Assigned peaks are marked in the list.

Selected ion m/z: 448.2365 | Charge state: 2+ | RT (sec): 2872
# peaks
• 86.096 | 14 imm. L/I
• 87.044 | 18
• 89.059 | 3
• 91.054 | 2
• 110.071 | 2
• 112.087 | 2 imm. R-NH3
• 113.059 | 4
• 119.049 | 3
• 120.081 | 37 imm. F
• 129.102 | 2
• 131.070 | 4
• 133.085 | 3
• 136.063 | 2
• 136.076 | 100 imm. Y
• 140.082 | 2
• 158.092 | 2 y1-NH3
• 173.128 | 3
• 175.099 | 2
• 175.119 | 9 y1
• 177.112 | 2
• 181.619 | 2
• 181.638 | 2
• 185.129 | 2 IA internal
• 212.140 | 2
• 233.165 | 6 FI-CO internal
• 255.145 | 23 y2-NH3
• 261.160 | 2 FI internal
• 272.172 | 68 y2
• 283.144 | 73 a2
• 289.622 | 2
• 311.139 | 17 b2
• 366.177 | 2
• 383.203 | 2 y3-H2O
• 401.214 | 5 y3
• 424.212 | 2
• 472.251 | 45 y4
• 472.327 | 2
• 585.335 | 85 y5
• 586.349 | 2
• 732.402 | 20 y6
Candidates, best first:
* YFIAEPR, 0.99
Calculated monoisotopic mass: 894.4600 Da; Mass error: -1.7 ppm; Matched intensity: 89%; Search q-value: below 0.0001; Neutral mass: 894.458 Da

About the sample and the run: The sample was obtained from Arabidopsis thaliana. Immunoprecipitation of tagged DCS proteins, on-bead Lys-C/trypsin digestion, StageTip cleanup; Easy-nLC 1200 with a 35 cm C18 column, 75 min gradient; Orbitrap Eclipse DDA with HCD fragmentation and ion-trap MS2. Conditions of this sample: genotype: DCS1 overexpression (YFP tag); treatment: immunoprecipitation bait DCS1 (YFP tag). Digested with trypsin. Fragmented using HCD.